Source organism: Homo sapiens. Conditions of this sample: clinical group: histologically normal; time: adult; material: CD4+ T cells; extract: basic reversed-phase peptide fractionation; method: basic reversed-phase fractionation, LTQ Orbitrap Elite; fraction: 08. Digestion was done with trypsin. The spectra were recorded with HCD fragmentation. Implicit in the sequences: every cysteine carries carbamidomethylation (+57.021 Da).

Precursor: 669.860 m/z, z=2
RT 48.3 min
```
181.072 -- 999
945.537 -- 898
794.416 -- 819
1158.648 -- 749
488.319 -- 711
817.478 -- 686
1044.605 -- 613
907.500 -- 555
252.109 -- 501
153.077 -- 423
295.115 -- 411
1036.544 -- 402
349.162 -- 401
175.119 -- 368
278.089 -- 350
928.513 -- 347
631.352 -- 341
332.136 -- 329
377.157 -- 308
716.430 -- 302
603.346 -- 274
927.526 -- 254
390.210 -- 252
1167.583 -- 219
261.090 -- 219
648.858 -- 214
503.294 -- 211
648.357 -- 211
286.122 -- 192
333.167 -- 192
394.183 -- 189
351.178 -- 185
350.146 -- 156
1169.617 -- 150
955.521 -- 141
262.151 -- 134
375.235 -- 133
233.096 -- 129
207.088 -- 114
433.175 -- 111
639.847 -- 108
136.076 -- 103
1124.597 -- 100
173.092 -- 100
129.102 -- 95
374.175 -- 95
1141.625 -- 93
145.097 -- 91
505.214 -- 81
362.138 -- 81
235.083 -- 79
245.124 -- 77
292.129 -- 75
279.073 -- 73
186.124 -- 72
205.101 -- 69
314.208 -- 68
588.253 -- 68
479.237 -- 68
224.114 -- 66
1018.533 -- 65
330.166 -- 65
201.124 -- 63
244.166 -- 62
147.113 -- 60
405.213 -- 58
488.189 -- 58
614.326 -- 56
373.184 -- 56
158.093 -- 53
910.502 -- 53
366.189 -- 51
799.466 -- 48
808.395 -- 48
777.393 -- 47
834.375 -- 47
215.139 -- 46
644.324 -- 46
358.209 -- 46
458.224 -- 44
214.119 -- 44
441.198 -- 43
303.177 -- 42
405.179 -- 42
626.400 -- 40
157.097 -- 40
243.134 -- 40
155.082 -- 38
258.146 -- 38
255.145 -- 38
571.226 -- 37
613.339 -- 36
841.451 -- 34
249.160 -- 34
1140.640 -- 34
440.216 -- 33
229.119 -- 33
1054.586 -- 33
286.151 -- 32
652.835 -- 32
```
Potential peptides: {"[Carbamyl]-HNVQTLDIISR": "confident, 99%"}
Chemical formula: C56H95N19O19
Explained intensity: 52%
Backbone bonds with an ion: 10 of 10
Protein: Amidophosphoribosyltransferase (PPAT, Q06203)
Organism: Homo sapiens
Measured neutral mass: 1337.705 Da
Order not shown by the fragments: none
Annotation: a1 (153.077), y1-NH3 (158.093), y1 (175.119), b1 (181.072), int(NV-CO) (186.124), int(IS) (201.124), int(NV) (214.119), int(TL) (215.139), int(LD) (229.119), y2-NH3 (245.124), y2 (262.151), b2-NH3 (278.089), b2 (295.115), int(IIS) (314.208), int(TLD) (330.166), y3-NH3 (358.209), a3 (366.189), y3 (375.235), b3-NH3 (377.157), b3 (394.183), int(QTLD) (458.224), y4 (488.319), b4-NH3 (505.214), y5 (603.346), y6 (716.430), y7-H2O (799.466), y7 (817.478), b7-NH3 (834.375), y8-H2O (927.526), y8-NH3 (928.513), y8 (945.537), y9 (1044.605), y10-H2O (1140.640), y10-NH3 (1141.625), y10 (1158.648)